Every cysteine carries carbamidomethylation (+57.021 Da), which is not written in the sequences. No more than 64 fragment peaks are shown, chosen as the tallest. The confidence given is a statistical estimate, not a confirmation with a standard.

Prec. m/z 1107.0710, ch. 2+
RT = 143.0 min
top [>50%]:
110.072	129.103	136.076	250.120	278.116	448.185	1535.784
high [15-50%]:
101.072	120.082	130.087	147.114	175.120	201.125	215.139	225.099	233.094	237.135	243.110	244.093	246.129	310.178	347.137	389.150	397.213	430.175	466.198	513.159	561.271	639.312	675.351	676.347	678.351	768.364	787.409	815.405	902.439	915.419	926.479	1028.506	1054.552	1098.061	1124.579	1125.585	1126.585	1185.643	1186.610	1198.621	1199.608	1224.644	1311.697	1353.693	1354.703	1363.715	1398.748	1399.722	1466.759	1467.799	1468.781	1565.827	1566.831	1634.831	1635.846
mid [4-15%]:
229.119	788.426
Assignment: NYSTIVHSIGILFENQSYK [high]
PTMs: none | Precursor error: +5.0 ppm | Intensity explained: 71% | Protein: Ubiquinone biosynthesis protein (CAALFM_C700300WA, A0A1D8PQJ9) | Precursor neutral mass: 2212.127 Da | Order taken from the database: N1-Y2, S3-T4, G10-I11, N15-Q16
Peak assignments: 101.072 (imm Q); 110.072 (imm H); 120.082 (imm F); 129.103 (y1-H2O); 130.087 (y1-NH3); 136.076 (imm Y); 147.114 (y1); 201.125 (SI internal); 215.139 (TI internal); 225.099 (HS internal); 237.135 (VH internal); 243.110 (NQ internal); 244.093 (EN internal); 250.120 (a2); 278.116 (b2); 310.178 (y2); 347.137 (b3-H2O); 397.213 (y3); 448.185 (b4-H2O); 466.198 (b4); 561.271 (b5-H2O); 639.312 (y5); 678.351 (b6); 768.364 (y6); 787.409 (a7); 815.405 (b7); 902.439 (b8); 915.419 (y7); 1028.506 (y8); 1054.552 (b10-H2O); 1098.061 (p-H2O++); 1124.579 (y9-NH3); 1125.585 (y9-NH3 iso1); 1126.585 (y9-NH3 iso2); 1185.643 (b11); 1198.621 (y10); 1311.697 (y11); 1398.748 (y12); 1535.784 (y13); 1634.831 (y14); 1635.846 (y14 iso1)

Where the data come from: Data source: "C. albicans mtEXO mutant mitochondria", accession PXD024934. The sample derives from Candida albicans. Experimental condition: material: isolated mitochondria; extract: FASP trypsin digest. The proteins were cleaved with trypsin. MS instrument: LTQ Orbitrap Elite | fragmentation: HCD.